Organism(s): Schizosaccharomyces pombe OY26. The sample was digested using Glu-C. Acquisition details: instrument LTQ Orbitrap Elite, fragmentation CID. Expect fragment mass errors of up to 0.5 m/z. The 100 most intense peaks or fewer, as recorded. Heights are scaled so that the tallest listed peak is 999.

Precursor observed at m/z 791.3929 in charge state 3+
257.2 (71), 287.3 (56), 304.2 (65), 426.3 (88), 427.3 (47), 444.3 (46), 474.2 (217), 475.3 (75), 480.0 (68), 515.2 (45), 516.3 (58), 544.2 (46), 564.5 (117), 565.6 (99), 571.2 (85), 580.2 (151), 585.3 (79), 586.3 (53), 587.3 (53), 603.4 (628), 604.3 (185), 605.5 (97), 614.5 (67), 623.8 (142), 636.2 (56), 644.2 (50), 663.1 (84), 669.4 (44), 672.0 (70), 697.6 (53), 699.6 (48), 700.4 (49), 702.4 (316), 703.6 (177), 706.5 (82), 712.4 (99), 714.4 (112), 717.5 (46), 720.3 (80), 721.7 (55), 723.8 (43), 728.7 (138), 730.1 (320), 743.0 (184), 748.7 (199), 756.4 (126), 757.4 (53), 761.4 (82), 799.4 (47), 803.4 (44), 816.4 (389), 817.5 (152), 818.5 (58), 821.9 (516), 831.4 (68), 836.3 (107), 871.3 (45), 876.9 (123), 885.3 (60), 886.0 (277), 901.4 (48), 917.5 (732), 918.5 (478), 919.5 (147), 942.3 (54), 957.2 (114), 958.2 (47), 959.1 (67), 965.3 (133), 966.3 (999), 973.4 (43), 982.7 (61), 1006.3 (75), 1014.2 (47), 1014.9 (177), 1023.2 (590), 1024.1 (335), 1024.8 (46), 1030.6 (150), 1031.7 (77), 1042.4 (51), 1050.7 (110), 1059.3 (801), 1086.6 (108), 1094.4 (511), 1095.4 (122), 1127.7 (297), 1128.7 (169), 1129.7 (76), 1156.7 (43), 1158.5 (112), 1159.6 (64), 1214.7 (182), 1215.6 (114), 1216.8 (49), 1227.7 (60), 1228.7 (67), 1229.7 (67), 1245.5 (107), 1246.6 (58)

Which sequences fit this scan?
ANAADC(+57.02)KARAESPITNVEAVRE
How sure: confident

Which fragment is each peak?
917.5 [y8]; 603.4 [y5]; 1023.2 [y18++]; 821.9 [y15++]; 1094.4 [y20++]; 918.5 [y8 13C]; 816.4 [y7]; 730.1 [y20+++]; 702.4 [y6]; 1127.7 [y10]; 604.3 [y5 13C]; 1214.7 [y11]; 1128.7 [y10 13C]; 817.5 [y7 13C]; 580.2 [b11++]; 1030.6 [y9]; 728.7 [b14++]; 564.5 [y10++]; 1215.6 [y11 13C]; 1158.5 [b11]; 714.4 [b7-NH3]; 836.3 [b16++]; 1245.5 [b12]; 426.3 [b5-NH3]; 1031.7 [y9 13C]; 257.2 [b3]; 672.0 [b13++]; 304.2 [y2]; 1159.6 [b11 13C]; 1246.6 [b12 13C]

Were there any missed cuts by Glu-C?
The missed-cleavage count is 2, with no cut after E11 and E18.